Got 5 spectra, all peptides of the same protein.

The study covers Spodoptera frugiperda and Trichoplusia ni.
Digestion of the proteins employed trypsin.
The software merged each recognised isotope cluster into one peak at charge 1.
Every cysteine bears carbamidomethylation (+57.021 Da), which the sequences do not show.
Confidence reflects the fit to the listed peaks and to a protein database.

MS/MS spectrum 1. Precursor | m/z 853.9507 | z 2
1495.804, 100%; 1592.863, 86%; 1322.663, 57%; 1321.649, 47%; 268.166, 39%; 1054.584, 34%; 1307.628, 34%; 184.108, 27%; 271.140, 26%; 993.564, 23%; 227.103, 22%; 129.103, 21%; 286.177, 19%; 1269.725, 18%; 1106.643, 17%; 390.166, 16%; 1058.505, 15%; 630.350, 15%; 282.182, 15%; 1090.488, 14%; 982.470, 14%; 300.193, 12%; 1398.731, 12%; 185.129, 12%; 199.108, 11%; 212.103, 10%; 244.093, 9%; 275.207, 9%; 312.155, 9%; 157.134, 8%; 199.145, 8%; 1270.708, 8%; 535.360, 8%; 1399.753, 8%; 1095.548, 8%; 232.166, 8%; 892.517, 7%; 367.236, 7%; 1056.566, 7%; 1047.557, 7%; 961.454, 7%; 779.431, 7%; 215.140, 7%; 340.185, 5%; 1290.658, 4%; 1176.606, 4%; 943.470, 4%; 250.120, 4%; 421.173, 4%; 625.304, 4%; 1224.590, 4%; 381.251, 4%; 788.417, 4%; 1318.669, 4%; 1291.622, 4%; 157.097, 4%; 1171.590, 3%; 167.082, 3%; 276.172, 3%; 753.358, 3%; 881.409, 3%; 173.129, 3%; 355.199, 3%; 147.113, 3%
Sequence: NPPEYLTLEDLFKK, 99%
Peak identities:
| m/z | ion |
|---|---|
| 129.103 | y1-H2O |
| 147.113 | y1 |
| 184.108 | a2 |
| 212.103 | b2 |
| 275.207 | y2 |
| 390.166 | int(PEY) |
| 421.173 | b4-NH3 |
| 535.360 | y4 |
| 779.431 | y6 |
| 788.417 | y13-NH3++ |
| 892.517 | y7 |
| 993.564 | y8 |
| 1106.643 | y9 |
| 1269.725 | y10 |
| 1398.731 | y11 |
| 1495.804 | y12 |
| 1592.863 | y13 |

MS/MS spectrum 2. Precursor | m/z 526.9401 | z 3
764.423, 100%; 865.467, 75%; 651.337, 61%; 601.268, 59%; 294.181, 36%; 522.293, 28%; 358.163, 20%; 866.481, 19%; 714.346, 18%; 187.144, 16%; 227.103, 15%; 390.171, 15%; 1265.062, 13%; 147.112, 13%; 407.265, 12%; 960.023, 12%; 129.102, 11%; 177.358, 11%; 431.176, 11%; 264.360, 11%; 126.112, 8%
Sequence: NPPEYLTLEDLFK, 99%
Peak identities:
| m/z | ion |
|---|---|
| 129.102 | y1-H2O |
| 147.112 | y1 |
| 227.103 | int(PE) |
| 294.181 | y2 |
| 358.163 | int(LED) |
| 407.265 | y3 |
| 522.293 | y4 |
| 601.268 | b5 |
| 651.337 | y5 |
| 714.346 | b6 |
| 764.423 | y6 |
| 865.467 | y7 |

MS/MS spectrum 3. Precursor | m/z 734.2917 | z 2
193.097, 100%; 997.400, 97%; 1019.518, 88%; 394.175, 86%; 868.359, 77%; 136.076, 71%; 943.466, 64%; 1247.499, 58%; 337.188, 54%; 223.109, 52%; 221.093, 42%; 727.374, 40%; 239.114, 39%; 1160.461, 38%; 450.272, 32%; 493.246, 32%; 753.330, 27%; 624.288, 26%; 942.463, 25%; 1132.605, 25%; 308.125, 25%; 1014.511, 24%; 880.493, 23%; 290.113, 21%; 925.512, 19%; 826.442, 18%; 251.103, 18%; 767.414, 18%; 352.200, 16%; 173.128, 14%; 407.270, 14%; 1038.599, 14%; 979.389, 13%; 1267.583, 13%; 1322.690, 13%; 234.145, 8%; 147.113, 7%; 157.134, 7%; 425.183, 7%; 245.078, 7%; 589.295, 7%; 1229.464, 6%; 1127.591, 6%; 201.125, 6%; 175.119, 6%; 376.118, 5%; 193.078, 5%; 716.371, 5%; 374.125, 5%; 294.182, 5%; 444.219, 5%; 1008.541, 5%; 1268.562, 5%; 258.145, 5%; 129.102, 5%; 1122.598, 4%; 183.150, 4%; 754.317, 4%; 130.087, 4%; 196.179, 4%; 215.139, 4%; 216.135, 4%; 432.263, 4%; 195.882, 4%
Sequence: GYSYEDEMVCSK, 99%
Peak identities:
| m/z | ion |
|---|---|
| 129.102 | y1-H2O |
| 130.087 | y1-NH3 |
| 136.076 | immonium Y |
| 147.113 | y1 |
| 193.097 | a2 |
| 216.135 | y2-H2O |
| 221.093 | b2 |
| 223.109 | int(YS-CO) |
| 234.145 | y2 |
| 245.078 | int(ED) |
| 251.103 | int(YS) |
| 290.113 | b3-H2O |
| 308.125 | b3 |
| 376.118 | int(DEM) |
| 394.175 | y3 |
| 493.246 | y4 |
| 624.288 | y5 |
| 753.330 | y6 |
| 868.359 | y7 |
| 979.389 | y8-H2O |
| 997.400 | y8 |
| 1160.461 | y9 |
| 1247.499 | y10 |

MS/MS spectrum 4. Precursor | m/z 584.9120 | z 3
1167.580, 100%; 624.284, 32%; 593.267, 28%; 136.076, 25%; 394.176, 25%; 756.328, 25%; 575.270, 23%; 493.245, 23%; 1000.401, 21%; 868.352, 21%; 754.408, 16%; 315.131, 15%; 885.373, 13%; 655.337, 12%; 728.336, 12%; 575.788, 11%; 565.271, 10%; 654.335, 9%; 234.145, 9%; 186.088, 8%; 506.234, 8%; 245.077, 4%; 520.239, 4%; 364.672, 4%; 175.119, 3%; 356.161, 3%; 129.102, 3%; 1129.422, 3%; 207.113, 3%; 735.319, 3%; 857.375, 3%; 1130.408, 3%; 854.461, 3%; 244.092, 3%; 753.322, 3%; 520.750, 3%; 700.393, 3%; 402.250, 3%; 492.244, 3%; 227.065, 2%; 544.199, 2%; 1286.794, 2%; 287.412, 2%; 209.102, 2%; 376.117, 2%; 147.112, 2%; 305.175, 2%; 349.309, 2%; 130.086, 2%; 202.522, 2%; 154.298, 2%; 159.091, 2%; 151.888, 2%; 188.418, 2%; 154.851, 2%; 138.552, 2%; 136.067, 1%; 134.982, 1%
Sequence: ERGYSYEDEMVCSK, 99%
Peak identities:
| m/z | ion |
|---|---|
| 129.102 | y1-H2O |
| 130.086 | y1-NH3 |
| 136.076 | immonium Y |
| 147.112 | y1 |
| 227.065 | int(ED-H2O) |
| 234.145 | y2 |
| 245.077 | int(ED) |
| 376.117 | int(DEM) |
| 394.176 | y3 |
| 493.245 | y4 |
| 506.234 | b4 |
| 565.271 | a5 |
| 593.267 | b5 |
| 624.284 | y5 |
| 728.336 | a6 |
| 735.319 | y6-H2O |
| 753.322 | y6 |
| 756.328 | b6 |
| 857.375 | a7 |
| 868.352 | y7 |
| 885.373 | b7 |
| 1000.401 | b8 |

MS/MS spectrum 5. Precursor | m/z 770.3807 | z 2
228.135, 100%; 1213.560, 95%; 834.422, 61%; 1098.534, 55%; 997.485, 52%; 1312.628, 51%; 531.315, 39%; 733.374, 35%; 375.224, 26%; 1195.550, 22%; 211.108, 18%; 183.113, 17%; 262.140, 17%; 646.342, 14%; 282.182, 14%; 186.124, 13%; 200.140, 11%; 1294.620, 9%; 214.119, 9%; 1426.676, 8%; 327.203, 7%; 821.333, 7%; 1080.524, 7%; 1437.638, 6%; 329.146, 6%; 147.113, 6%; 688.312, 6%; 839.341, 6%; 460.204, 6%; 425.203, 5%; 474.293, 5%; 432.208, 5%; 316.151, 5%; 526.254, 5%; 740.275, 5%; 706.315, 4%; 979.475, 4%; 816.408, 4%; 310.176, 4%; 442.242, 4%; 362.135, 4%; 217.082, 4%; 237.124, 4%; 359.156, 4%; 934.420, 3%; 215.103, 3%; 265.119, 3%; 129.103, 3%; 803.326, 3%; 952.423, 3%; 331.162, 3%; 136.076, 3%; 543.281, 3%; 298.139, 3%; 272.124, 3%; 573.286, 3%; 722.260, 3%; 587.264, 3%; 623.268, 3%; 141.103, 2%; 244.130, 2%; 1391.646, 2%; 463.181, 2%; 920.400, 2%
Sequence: LNVDTYTSDGVLDK, 99%
Peak identities:
| m/z | ion |
|---|---|
| 129.103 | y1-H2O |
| 136.076 | immonium Y |
| 147.113 | y1 |
| 186.124 | int(NV-CO) |
| 200.140 | a2 |
| 211.108 | b2-NH3 |
| 214.119 | int(NV) |
| 215.103 | int(VD) |
| 217.082 | int(DT) |
| 228.135 | b2 |
| 237.124 | int(TY-CO) |
| 244.130 | y2-H2O |
| 262.140 | y2 |
| 265.119 | int(TY) |
| 272.124 | int(DGV) |
| 298.139 | int(VDT-H2O) |
| 310.176 | b3-NH3 |
| 316.151 | int(VDT) |
| 327.203 | b3 |
| 329.146 | int(NVD) |
| 359.156 | int(SDGV) |
| 375.224 | y3 |
| 425.203 | b4-NH3 |
| 474.293 | y4 |
| 526.254 | b5-NH3 |
| 531.315 | y5 |
| 543.281 | b5 |
| 646.342 | y6 |
| 733.374 | y7 |
| 816.408 | y8-H2O |
| 834.422 | y8 |
| 979.475 | y9-H2O |
| 997.485 | y9 |
| 1080.524 | y10-H2O |
| 1098.534 | y10 |
| 1195.550 | y11-H2O |
| 1213.560 | y11 |
| 1294.620 | y12-H2O |
| 1312.628 | y12 |
| 1426.676 | y13 |

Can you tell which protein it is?
Acireductone dioxygenase (LOC113501730, A0A7E5WF00, Trichoplusia ni).

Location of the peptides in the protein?
NPPEYLTLEDLFK (21-33), NPPEYLTLEDLFKK (21-34), LNVDTYTSDGVLDK (42-55), ERGYSYEDEMVCSK (59-72), GYSYEDEMVCSK (61-72).

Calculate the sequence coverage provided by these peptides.
The sequence coverage is 42 of 185 residues, equal to 23%.